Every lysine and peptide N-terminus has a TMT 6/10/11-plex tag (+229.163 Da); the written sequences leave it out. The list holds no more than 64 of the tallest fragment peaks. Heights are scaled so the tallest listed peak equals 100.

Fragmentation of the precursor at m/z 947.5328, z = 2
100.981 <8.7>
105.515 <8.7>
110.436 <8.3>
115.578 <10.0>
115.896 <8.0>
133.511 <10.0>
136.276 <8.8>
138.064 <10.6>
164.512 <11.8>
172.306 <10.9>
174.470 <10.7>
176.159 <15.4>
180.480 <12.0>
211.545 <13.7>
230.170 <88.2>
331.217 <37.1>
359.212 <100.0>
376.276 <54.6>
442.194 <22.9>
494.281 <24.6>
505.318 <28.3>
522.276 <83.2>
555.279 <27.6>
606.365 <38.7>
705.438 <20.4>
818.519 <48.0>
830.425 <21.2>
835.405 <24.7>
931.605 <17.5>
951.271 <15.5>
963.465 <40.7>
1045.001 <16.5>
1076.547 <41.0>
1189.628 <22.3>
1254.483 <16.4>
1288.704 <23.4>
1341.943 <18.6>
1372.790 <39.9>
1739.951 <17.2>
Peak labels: 359.212 is b1 | 230.170 is cleaved tag | 522.276 is b2 | 376.276 is y1 | 818.519 is y5 | 1076.547 is b7 | 963.465 is b6 | 1372.790 is y10 | 606.365 is y3 | 331.217 is a1 | 505.318 is y2 | 555.279 is int(PSEQI) | 835.405 is b5 | 494.281 is a2 | 1288.704 is b9 | 442.194 is int(PSEQ) | 1189.628 is b8 | 705.438 is y4 | 931.605 is y6
Assignment: EYPSEQIIVTEK
Match probability: 99%
Alternative assignments: none
Chemical formula: C80[13C]8H142N16[15N]2O27; Theoretical neutral mass: 1893.0501 Da; Precursor error: +0.5 ppm; Share of listed intensity explained: 76%; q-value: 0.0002; From protein: DET1- and DDB1-associated protein 1 (DDA1, A0A8C0P4U1); Location: 40-51; Order not shown by the fragments: P3-E5

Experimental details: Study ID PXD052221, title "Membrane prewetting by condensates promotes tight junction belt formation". Sampled organism(s): Canis lupus familiaris. Sample conditions: strain: MDCK-II. Protein digestion was performed with trypsin. Tandem mass spectra were obtained on Orbitrap Fusion Lumos.